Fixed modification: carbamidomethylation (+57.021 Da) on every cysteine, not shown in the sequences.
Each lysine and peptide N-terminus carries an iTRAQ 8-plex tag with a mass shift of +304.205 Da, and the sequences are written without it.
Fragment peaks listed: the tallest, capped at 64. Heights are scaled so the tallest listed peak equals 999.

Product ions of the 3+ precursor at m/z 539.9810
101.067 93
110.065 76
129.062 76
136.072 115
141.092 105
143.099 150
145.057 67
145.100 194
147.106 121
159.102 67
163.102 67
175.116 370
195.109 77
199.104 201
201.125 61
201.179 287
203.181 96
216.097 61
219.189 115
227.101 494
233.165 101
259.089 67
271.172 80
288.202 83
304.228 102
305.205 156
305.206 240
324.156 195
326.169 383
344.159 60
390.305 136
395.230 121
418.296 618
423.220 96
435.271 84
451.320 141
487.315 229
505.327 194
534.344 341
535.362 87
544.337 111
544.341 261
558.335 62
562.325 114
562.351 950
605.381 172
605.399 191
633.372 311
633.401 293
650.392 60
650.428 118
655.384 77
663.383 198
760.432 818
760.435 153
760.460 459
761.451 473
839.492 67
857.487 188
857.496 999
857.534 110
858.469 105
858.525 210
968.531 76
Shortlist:
* LSGAQPPEVFLR (confidence 0.99)
Formula: C67[13C]7H120N19[15N]O20; Theoretical neutral mass: 1616.9193 Da; Share of listed intensity explained: 38%; Bond coverage: 10 of 11; Organism: Arachis hypogaea
Peak annotations: y1 = 175.116 | int. SGA = 216.097 | y2 = 288.202 | int. PPE = 324.156 | int. PEV = 326.169 | int. SGAQ = 344.159 | a1 = 390.305 | b1 = 418.296 | y3 = 435.271 | b2-H2O = 487.315 | b2 = 505.327 | y4 = 534.344 | b3-H2O = 544.341 | b3 = 562.351 | y5 = 663.383 | y6 = 760.435 | b5 = 761.451 | y7 = 857.487

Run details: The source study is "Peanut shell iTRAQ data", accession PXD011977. Species of origin: Arachis hypogaea. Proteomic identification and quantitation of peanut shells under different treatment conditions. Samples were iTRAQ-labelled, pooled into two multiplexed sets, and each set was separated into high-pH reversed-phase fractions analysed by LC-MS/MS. Sample conditions: run type: fraction series; material: shell; extract: high-pH reversed-phase peptide fraction; itraq channels: mixed treatment conditions. The digestion used trypsin. Data were collected on TripleTOF 5600.